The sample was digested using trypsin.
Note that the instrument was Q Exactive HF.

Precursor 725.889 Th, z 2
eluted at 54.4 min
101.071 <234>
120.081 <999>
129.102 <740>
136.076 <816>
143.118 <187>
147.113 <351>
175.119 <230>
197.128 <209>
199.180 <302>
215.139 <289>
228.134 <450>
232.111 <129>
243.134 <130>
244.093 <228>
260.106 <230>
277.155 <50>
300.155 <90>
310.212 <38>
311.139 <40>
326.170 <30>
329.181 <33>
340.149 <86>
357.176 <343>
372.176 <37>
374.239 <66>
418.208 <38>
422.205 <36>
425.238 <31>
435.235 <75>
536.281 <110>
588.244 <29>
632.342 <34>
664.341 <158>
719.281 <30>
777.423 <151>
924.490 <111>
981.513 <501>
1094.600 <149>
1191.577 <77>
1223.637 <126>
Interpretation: INELGFIQTPYR [very high]
Calculated mass: 1449.7616 Da
Matched intensity: 67%
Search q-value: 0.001
Order not shown by the fragments: I1-N2, P10-Y11
Fragment annotation: y1 175.119, y3 435.235, y4 536.281, y5 664.341, y6 777.423, y7 924.490, y8 981.513, y9 1094.600, y10 1223.637, b2 228.134, b3 357.176, y3-NH3 418.208, b3-NH3 340.149, a3 329.181, internal-EL-CO 215.139, internal-EL 243.134, internal-NE 244.093, internal-ELG 300.155, immonium Q 101.071, immonium F 120.081, immonium Y 136.076